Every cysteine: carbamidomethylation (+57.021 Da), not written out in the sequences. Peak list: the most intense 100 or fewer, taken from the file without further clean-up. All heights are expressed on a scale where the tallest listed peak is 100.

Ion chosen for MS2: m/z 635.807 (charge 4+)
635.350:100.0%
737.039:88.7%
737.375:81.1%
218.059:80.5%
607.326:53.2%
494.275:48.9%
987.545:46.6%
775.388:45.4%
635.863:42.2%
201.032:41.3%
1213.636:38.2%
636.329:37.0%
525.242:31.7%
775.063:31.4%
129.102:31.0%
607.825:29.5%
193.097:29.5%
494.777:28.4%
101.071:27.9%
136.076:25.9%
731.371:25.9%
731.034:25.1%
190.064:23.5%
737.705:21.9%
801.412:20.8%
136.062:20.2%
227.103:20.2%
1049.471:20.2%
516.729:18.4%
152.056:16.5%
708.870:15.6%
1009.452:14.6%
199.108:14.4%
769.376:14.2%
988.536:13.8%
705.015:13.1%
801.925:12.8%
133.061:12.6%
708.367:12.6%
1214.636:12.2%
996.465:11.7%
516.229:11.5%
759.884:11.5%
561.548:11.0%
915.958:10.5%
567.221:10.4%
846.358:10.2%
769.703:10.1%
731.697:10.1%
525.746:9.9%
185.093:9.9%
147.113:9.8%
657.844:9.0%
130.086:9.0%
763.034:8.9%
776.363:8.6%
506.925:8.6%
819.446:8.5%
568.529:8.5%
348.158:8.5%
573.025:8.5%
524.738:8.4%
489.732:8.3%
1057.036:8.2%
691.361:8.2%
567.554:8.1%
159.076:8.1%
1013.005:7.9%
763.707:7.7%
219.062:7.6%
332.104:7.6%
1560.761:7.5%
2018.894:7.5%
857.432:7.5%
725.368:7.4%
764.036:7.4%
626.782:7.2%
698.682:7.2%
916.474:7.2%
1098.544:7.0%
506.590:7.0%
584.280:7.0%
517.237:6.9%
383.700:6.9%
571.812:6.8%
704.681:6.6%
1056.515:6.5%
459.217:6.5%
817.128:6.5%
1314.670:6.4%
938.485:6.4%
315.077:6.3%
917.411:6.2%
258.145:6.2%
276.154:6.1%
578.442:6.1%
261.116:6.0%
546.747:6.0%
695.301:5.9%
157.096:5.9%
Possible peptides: {"GCNPSGHTQSVTTPEPAKEGTKEK": "confident, 99%"}
Modified residues: only the fixed ones
Monoisotopic mass: 2539.1973 Da
Explained intensity: 51%
Cleavages seen: 14 of 23
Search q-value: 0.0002
Protein: Breast carcinoma-amplified sequence 1 (BCAS1, O75363)
Species: Homo sapiens
Ions assigned: 737.039 is y21+++, 737.375 is y21+++ 13C, 218.059 is b2, 607.326 is y11++, 494.275 is y9++, 987.545 is y9, 1213.636 is y11, 775.063 is y22+++, 129.102 is y1-H2O, 607.825 is y11++ 13C, 494.777 is y9++ 13C, 101.071 is imm Q, 190.064 is a2, 737.705 is y21+++ 13C2, 801.412 is y15++, 227.103 is internal PE, 708.870 is y13++ 13C, 1009.452 is b20-H2O++, 199.108 is internal TP, 705.015 is y20+++ 13C, 708.367 is y13++, 1214.636 is y11 13C, 915.958 is y17++, 185.093 is internal PS, 147.113 is y1, 657.844 is y12++, 130.086 is y1-NH3, 819.446 is y7, 691.361 is y6, 159.076 is internal GT, 1013.005 is y19++, 219.062 is b2 13C, 332.104 is b3, 2018.894 is b20-NH3, 704.681 is y20+++, 1056.515 is y20++, 1314.670 is y12, 315.077 is b3-NH3, 258.145 is y2-H2O, 276.154 is y2, 157.096 is internal PS-CO

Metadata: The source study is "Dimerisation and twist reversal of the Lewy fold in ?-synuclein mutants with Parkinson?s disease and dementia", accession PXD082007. Organism of origin: Homo sapiens. Recorded for this sample: material: brain; extract: sarkosyl-insoluble fraction; method: label-free LC-MS/MS, Q Exactive Plus. The proteins had been digested by trypsin. Fragmentation type: HCD.